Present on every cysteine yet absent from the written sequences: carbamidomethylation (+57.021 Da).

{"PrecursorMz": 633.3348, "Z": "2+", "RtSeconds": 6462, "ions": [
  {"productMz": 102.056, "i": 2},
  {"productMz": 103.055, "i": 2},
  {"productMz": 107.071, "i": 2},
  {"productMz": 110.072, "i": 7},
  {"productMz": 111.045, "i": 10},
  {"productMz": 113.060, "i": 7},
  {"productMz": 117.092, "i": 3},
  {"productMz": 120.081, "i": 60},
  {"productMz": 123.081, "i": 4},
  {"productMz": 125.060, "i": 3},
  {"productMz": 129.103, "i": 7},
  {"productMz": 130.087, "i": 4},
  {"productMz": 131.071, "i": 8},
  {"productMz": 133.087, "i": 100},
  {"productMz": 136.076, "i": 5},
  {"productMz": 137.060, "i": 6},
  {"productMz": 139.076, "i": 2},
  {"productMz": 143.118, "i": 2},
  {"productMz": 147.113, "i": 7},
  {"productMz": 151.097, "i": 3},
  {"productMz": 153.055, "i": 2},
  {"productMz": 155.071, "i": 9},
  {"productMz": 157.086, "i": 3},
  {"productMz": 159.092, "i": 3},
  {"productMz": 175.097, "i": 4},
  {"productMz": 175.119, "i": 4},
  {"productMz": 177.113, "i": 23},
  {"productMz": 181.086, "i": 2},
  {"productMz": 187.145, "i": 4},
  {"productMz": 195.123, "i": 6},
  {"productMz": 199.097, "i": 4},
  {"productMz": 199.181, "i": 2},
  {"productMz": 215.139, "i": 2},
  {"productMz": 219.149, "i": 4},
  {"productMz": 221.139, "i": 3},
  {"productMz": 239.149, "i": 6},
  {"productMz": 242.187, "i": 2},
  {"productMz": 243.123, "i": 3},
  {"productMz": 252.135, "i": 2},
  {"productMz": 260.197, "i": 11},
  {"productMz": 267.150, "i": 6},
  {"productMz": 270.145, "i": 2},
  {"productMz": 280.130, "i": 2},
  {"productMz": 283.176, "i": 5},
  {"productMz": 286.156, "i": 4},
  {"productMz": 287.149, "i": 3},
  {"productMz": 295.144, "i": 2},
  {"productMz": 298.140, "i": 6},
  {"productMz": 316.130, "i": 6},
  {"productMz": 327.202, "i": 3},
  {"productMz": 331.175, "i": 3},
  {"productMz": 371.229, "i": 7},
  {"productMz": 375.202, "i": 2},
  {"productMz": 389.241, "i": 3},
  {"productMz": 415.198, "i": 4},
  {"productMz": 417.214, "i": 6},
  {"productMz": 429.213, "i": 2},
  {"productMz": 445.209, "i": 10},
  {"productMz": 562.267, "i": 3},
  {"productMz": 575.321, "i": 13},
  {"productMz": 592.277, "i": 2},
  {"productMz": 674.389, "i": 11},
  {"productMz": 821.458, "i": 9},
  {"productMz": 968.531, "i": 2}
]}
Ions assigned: 120.081 [F immonium], 575.321 [y4], 260.197 [y2], 674.389 [y5], 445.209 [b4], 821.458 [y6], 129.103 [y1-H2O], 147.113 [y1], 371.229 [y3-H2O], 417.214 [a4], 298.140 [b3], 415.198 [internal VWE], 130.087 [y1-NH3], 159.092 [W immonium], 389.241 [y3], 562.267 [internal FVWE], 968.531 [y7], 280.130 [b3-H2O], 270.145 [a3], 592.277 [b5], 429.213 [internal WEL], 102.056 [E immonium], 242.187 [y2-H2O]
Sequence: [-17.0265]-QSVFFVWELK
How sure: 99%
Could also be: none found
Chemical formula: C64H88N12O15
Precursor error: +4.6 ppm
Intensity explained: 39%
Bonds covered: 7 of 9
Protein: Trafficking protein particle complex subunit 10 (TRAPPC10, P48553)
Precursor neutral mass: 1264.655 Da
Residues whose order the peaks leave open: Q1-V3

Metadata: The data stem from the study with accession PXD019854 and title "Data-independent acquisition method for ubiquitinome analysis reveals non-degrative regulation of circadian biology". The sample was taken from Homo sapiens. The study develops a data-independent acquisition workflow for antibody-enriched diGly (ubiquitin remnant) peptides and applies it to TNF signaling and the circadian ubiquitinome in human cell lines. Experimental condition: strain: U2OS; material: cells; treatment: MG132 (proteasome inhibitor); dose: 10 µM; time: 4 h; medium: DMEM with 10% fetal bovine serum; extract: diGly (K-ε-GG) antibody enrichment; fraction: pool P2. Digest: trypsin. The measurements used Q Exactive as the mass spectrometer and HCD for fragmentation.